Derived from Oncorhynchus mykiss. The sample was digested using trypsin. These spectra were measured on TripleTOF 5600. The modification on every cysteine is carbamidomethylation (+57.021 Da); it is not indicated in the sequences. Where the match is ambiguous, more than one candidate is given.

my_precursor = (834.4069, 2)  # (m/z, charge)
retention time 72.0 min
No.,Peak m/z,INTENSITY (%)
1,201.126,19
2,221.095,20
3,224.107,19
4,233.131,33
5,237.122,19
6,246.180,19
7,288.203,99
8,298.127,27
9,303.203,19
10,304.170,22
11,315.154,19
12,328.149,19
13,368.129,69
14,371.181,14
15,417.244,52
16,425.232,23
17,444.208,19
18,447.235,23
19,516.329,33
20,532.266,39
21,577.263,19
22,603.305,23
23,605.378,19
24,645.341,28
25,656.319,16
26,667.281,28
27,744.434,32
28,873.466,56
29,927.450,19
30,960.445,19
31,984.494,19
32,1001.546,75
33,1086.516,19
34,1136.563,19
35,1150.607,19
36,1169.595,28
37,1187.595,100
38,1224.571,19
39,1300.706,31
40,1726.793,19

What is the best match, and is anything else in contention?
GYM(+15.99)IWQEVIDNGVK
Probability correct: 0.99

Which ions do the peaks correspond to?
246.180 (y2) | 303.203 (y3) | 417.244 (y4) | 532.266 (y5) | 744.434 (y7) | 873.466 (y8) | 1187.595 (y10) | 1300.706 (y11) | 221.095 (b2) | 368.129 (b3) | 667.281 (b5) | 1136.563 (b9) | 984.494 (y9-NH3) | 1169.595 (y10-H2O)